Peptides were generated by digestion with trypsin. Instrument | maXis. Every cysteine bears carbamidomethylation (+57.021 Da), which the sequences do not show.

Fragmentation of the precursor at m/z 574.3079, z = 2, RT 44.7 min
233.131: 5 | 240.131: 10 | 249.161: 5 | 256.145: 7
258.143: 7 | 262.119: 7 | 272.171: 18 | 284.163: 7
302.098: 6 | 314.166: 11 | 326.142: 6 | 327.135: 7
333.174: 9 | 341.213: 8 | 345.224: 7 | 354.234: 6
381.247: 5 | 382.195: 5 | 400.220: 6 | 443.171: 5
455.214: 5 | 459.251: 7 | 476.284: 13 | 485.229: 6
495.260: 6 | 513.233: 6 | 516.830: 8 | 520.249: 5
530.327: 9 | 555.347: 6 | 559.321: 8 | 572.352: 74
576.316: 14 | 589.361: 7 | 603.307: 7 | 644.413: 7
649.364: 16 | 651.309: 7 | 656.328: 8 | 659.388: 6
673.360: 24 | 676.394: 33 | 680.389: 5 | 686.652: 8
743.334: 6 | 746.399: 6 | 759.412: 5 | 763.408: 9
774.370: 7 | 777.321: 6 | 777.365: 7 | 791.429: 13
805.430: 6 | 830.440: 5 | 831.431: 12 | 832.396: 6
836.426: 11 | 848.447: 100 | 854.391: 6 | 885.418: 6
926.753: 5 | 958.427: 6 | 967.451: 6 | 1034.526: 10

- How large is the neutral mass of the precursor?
  1146.601 Da, calculated as (m/z − 1.00728) × 2.

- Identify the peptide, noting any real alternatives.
  LWGDSISTLR
Estimated probability: 99%

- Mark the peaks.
  476.284 y4
589.361 y5 +I
676.394 y6 +S
791.429 y7 +D
848.447 y8 +G
1034.526 y9 +W
459.251 y4-NH3
572.352 y5-NH3
830.440 y8-H2O
831.431 y8-NH3
272.171 a2